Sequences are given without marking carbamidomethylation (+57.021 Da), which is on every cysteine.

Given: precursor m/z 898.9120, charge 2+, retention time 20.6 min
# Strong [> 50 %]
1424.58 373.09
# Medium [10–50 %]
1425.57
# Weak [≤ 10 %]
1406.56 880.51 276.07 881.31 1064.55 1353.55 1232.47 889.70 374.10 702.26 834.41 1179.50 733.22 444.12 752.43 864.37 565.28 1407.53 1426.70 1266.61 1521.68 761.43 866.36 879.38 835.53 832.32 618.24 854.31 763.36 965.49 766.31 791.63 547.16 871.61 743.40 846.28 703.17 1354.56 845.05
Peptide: HPATGTPTTTVDSSAPPC, 0.99
Mods: only the fixed ones
Elemental formula: C74H117N21O29S
Calculated monoisotopic mass: 1795.8047 Da
Error: +2.7 ppm
Precursor neutral mass: 1795.809 Da
Cleavage: one end was not made by the enzyme
Annotation: y2 (276.07), y3 (373.09), y4 (444.12), y6 (618.24), y7 (733.22), y8 (832.32), y12 (1232.47), b6 (565.28), b8 (763.36), b9 (864.37), b10 (965.49), b11 (1064.55), b12 (1179.50), b13 (1266.61), b14 (1353.55), b15 (1424.58), b16 (1521.68), b6-H2O (547.16), b15-H2O (1406.56), y3 iso1 (374.10), b14 iso1 (1354.56), b15-H2O iso1 (1407.53), b15 iso1 (1425.57)

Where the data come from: Experimental condition: run type: standard; material: synthetic tryptic peptide pool. MS instrument: Orbitrap Fusion ETD | fragmentation: CID. MS2 resolution: low (0.5 m/z tolerance). Origin: chemical peptide synthesis.